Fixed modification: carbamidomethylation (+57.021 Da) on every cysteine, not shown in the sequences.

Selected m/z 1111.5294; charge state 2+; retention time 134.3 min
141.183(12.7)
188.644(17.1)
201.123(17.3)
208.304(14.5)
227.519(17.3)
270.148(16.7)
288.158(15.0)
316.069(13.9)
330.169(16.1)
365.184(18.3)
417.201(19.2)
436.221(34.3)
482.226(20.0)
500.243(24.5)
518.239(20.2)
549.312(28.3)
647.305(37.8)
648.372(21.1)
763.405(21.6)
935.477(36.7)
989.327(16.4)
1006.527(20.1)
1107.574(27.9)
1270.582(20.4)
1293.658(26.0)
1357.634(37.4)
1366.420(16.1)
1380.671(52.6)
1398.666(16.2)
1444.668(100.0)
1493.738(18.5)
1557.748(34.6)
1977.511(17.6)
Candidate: STVETFISSM[+31.9898]TATADVLAM[+15.9949]AK, probability 90%
Elemental formula: C93H156N22O36S2
Intensity explained: 73%
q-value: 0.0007
Source protein: Cytochrome b-c1 complex subunit Rieske, mitochondrial (RIP1, P08067)
Residues: 73-93
Protein's organism: Saccharomyces cerevisiae
Neutral mass: 2221.044 Da
Residues whose order the peaks leave open: S1-V3, T13-A14, M19-K21
Peak labels: 365.184 (y3 +M[+15.9949]AK), 436.221 (y4 +A), 549.312 (y5 +L), 648.372 (y6 +V), 763.405 (y7 +D), 935.477 (y9 +TA), 1006.527 (y10 +A), 1107.574 (y11 +T), 1270.582 (y12 +M[+31.9898]), 1357.634 (y13 +S), 1444.668 (y14 +S), 1557.748 (y15 +I), 288.158 (b3 +STV), 417.201 (b4 +E), 518.239 (b5 +T), 201.123 (y2-NH3), 1380.671 (y14-CH4SO), 270.148 (b3-H2O), 500.243 (b5-H2O), 647.305 (b6-H2O)

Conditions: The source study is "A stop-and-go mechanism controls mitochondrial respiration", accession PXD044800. Organism: Saccharomyces cerevisiae. The study asks how assembly of respiratory complex IV and ATP synthase (complex V) is coordinated in yeast mitochondria, identifying the protein Mra1 as a brake on complex IV assembly. Mitochondria from wild-type and knockout yeast were analysed by complexome profiling (blue-native gel slices) and by differential label-free proteomics of triplicate mitochondrial preparations. Mitochondria solubilised in digitonin for blue-native PAGE slices, or in Laemmli buffer for SDS-PAGE sections; in-gel tryptic digestion; nano-LC C18 reversed phase; Orbitrap Exploris 480, positive mode, data-dependent HCD MS/MS, label-free. The sample: material: mitochondria. Digestion: trypsin. The instrument used was Orbitrap Exploris 480.